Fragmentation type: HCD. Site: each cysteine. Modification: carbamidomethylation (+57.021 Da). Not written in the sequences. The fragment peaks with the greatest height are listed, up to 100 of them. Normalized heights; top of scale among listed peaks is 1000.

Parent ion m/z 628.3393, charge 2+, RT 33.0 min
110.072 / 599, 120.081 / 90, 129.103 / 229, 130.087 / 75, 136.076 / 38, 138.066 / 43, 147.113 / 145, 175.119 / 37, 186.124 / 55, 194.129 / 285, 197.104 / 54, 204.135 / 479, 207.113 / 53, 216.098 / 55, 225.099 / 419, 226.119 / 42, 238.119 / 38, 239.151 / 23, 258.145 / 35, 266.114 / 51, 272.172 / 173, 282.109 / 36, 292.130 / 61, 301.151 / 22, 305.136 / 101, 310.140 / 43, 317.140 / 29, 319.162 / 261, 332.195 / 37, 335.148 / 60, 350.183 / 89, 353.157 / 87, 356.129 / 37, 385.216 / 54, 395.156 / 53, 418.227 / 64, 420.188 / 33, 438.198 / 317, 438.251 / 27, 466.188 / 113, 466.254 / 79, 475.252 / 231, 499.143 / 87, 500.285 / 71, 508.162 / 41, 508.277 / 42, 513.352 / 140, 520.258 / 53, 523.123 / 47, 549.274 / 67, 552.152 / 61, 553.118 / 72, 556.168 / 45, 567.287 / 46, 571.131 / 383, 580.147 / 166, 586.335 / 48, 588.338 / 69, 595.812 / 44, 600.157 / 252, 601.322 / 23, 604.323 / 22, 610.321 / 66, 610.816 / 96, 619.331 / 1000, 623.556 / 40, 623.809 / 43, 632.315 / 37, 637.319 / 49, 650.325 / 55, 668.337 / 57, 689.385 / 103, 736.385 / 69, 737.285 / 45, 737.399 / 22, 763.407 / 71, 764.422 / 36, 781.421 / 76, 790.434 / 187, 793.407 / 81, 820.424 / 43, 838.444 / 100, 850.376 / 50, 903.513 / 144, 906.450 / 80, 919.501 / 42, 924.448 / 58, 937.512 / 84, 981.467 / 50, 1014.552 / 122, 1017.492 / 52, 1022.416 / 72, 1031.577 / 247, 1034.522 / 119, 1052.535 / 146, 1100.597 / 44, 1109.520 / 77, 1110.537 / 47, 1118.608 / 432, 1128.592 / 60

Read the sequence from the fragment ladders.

Precursor m/z = 628.3393, charge = 2+, neutral mass = 1254.664 Da.

y ions: C-terminus first, starting mass water plus a proton (19.018):
y1 147.113: +128.095 = K
y2 204.135: +57.022 = G
y3 319.162: +115.027 = D
y4 418.227: +99.065 = V
y5 475.252: +57.025 = G
y6 588.338: +113.086 = L/I
y7 689.385: +101.047 = T
y8 790.434: +101.049 = T
y9 903.513: +113.079 = L/I
y10 1031.577: +128.064 = Q
y11 1118.608: +87.031 = S
Beyond the last y ion, up to the whole peptide (MH+): 137.06 = H

Start at 1.007 (a proton) and follow the b series from the N-terminus:
b2 225.099: +224.092 = a gap that may be H + S (this step gives no order)
b3 353.157: +128.058 = Q
b5 567.287: +214.130 = a gap that may be L/I + T (this step gives no order)
b6 668.337: +101.050 = T
b7 781.421: +113.084 = L/I
b8 838.444: +57.023 = G
b9 937.512: +99.068 = V
b10 1052.535: +115.023 = D
Whole peptide (MH+, less water) minus the last b ion: 185.13 = a gap that may be G + K (this step gives no order)

Matched to HSQLTTLGVDGK, 1254.657 Da calc. Caveat: nothing in these steps tells L from I.

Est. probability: 99%
Assignments: 619.331 parent-H2O^2+, 110.072 H immonium, 204.135 y2, 1118.608 y11, 225.099 b2, 319.162 y3, 1031.577 y10, 475.252 y5, 129.103 y1-H2O, 790.434 y8, 1052.535 b10, 147.113 y1, 903.513 y9, 1014.552 y10-NH3, 1034.522 b10-H2O, 689.385 y7, 838.444 b8, 353.157 b3, 937.512 b9, 781.421 b7, 130.087 y1-NH3, 763.407 b7-H2O, 588.338 y6, 549.274 b5-H2O, 418.227 y4, 335.148 b3-H2O, 668.337 b6, 216.098 internal SQ, 650.325 b6-H2O, 186.124 y2-H2O, 197.104 a2, 567.287 b5, 1100.597 y11-H2O, 919.501 b9-H2O, 301.151 y3-H2O